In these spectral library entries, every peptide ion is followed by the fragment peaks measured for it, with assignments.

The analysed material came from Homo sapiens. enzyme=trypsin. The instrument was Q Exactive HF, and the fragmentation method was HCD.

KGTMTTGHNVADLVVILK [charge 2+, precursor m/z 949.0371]
147.113 | 170 y1; 175.119 | 68; 242.186 | 57 y2-H2O; 253.129 | 58; 260.197 | 302 y2; 373.281 | 249 y3; 472.351 | 154 y4; 514.253 | 70 b10++;
549.776 | 54 b11++; 607.285 | 544 b12++; 649.829 | 158; 654.825 | 82 b13-H2O++; 663.827 | 942 b13++; 684.498 | 80 y6; 699.364 | 138; 704.358 | 94 b14-H2O++;
704.848 | 58 b14-NH3++; 713.362 | 1000 b14++; 748.905 | 52; 749.403 | 64; 753.892 | 64 b15-H2O++; 762.895 | 628 b15++; 814.384 | 93 b8; 819.439 | 173 b16++;
876.478 | 58 y17-NH3++; 884.984 | 65 y17++; 928.432 | 61 b9; 940.037 | 114 precursor-H2O++; 941.022 | 92; 1027.508 | 97 b10; 1083.682 | 64 y10; 1098.536 | 58 b11;
1160.586 | 64; 1213.566 | 141 b12; 1277.786 | 67; 1326.647 | 102 b13; 1378.819 | 53 y13; 1425.721 | 191 b14; 1524.793 | 228 b15; 1637.875 | 142 b16
How sure: 99%

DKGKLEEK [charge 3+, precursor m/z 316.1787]
70.030 | 60; 70.066 | 223; 72.081 | 270; 74.061 | 70 y1++; 84.045 | 105 imm. E-H2O; 84.081 | 1000 imm. K-NH3; 86.097 | 415 imm. L/I; 88.040 | 243 a1;
102.055 | 98 imm. E; 110.071 | 99; 112.087 | 63; 115.087 | 67; 129.102 | 993 y1-H2O; 130.086 | 182 y1-NH3; 141.102 | 66; 147.113 | 263 y1;
151.085 | 105; 170.985 | 78; 175.119 | 217; 186.124 | 102; 209.092 | 79; 222.656 | 71; 226.119 | 76 b2-H2O; 240.134 | 75;
258.145 | 115 y2-H2O; 272.160 | 304; 276.156 | 118 y2; 298.874 | 87; 308.182 | 175; 310.176 | 70 precursor-H2O+++; 310.504 | 115 precursor-NH3+++; 352.203 | 328 y6++;
387.187 | 155 y3-H2O; 405.199 | 66 y3; 445.253 | 83; 446.273 | 71; 476.283 | 71; 486.266 | 75; 518.282 | 176 y4; 532.282 | 154
How sure: 99%